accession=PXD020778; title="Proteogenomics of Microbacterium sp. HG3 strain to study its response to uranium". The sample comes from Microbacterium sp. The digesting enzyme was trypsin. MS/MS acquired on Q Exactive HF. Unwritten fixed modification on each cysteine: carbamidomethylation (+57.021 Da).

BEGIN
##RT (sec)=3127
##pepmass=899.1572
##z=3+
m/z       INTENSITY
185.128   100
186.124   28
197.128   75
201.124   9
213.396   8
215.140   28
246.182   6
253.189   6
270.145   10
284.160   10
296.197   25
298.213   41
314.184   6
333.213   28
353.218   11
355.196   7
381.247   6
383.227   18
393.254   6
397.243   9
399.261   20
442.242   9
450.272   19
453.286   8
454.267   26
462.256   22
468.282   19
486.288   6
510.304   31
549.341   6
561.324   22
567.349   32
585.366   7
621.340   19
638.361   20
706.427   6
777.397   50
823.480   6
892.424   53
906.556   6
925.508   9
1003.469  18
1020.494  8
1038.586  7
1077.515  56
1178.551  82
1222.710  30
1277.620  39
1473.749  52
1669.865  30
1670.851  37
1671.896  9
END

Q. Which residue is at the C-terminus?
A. The residue is lysine (K).

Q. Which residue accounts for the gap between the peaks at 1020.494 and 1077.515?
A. Here the gap is 57.021, a match for glycine (G) with its residue mass of 57.021.

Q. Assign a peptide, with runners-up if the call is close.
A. AIITSVQGAGKPVPVVTGQDSEVESVK, 0.99

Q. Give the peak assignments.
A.
185.128  b2
186.124  internal GK
197.128  internal PV
201.124  internal VT
215.140  internal IT
246.182  y2
296.197  internal VPV
298.213  b3
314.184  internal GAGK
333.213  y3
381.247  b4-H2O
397.243  internal PVVT
399.261  b4
454.267  internal PVVTG
462.256  y4
468.282  b5-H2O
486.288  b5
561.324  y5
567.349  b6-H2O
585.366  b6
777.397  y7
892.424  y8
1003.469  y9-NH3
1020.494  y9
1077.515  y10
1178.551  y11
1222.710  b13
1277.620  y12
1473.749  y14
1669.865  y16

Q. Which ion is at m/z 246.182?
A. It is y2 at m/z 246.182: the last 2 residues (VK), charge 1+.

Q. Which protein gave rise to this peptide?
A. Sugar ABC transporter substrate-binding protein (chvE, A0ACD4B2R9, Microbacterium maritypicum), residues 262 to 288; it is shared, with other genes numbering 1.